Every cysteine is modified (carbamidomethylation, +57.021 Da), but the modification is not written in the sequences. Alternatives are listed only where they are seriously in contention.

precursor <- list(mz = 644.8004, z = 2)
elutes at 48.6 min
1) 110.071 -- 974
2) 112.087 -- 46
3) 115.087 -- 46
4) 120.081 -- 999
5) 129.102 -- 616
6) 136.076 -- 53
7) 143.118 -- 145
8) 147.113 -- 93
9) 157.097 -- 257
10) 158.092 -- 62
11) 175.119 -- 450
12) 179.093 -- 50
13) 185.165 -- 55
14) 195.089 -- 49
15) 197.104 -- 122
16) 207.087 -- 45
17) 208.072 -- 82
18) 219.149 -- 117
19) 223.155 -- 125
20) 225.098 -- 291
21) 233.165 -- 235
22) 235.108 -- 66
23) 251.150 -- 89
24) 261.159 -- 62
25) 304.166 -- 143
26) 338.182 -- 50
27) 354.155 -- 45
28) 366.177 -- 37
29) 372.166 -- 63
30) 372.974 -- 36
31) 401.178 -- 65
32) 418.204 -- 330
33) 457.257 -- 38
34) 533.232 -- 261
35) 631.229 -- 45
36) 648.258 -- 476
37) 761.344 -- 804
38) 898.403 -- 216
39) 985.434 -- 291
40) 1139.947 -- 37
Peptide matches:
* (carb)-LFSHLDDNER, probability 99%
Theoretical neutral mass: 1287.5844 Da; Bonds covered: 9 of 9; Taxon: Homo sapiens; Measured neutral mass: 1287.586 Da
Labelled peaks:
1) 110.071 -- 974 <imm H>
2) 112.087 -- 46 <imm R-NH3>
3) 115.087 -- 46 <unassigned>
4) 120.081 -- 999 <imm F>
5) 129.102 -- 616 <a1>
6) 136.076 -- 53 <unassigned>
7) 143.118 -- 145 <unassigned>
8) 147.113 -- 93 <unassigned>
9) 157.097 -- 257 <b1>
10) 158.092 -- 62 <y1-NH3>
11) 175.119 -- 450 <y1>
12) 179.093 -- 50 <unassigned>
13) 185.165 -- 55 <unassigned>
14) 195.089 -- 49 <unassigned>
15) 197.104 -- 122 <int SH-CO>
16) 207.087 -- 45 <int SH-H2O>
17) 208.072 -- 82 <unassigned>
18) 219.149 -- 117 <unassigned>
19) 223.155 -- 125 <int HL-CO>
20) 225.098 -- 291 <int SH>
21) 233.165 -- 235 <unassigned>
22) 235.108 -- 66 <int FS>
23) 251.150 -- 89 <int HL>
24) 261.159 -- 62 <unassigned>
25) 304.166 -- 143 <b2>
26) 338.182 -- 50 <int SHL>
27) 354.155 -- 45 <unassigned>
28) 366.177 -- 37 <int HLD>
29) 372.166 -- 63 <y6-H2O^2+>
30) 372.974 -- 36 <unassigned>
31) 401.178 -- 65 <y3-NH3>
32) 418.204 -- 330 <y3>
33) 457.257 -- 38 <unassigned>
34) 533.232 -- 261 <y4>
35) 631.229 -- 45 <y5-NH3>
36) 648.258 -- 476 <y5>
37) 761.344 -- 804 <y6>
38) 898.403 -- 216 <y7>
39) 985.434 -- 291 <b8>
40) 1139.947 -- 37 <unassigned>

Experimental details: The analysed material came from Homo sapiens. Experimental condition: clinical group: histologically normal; time: adult; material: monocytes; extract: basic reversed-phase peptide fractionation; method: basic reversed-phase fractionation, LTQ Orbitrap Velos; fraction: 06. MS2 fragmentation method: HCD.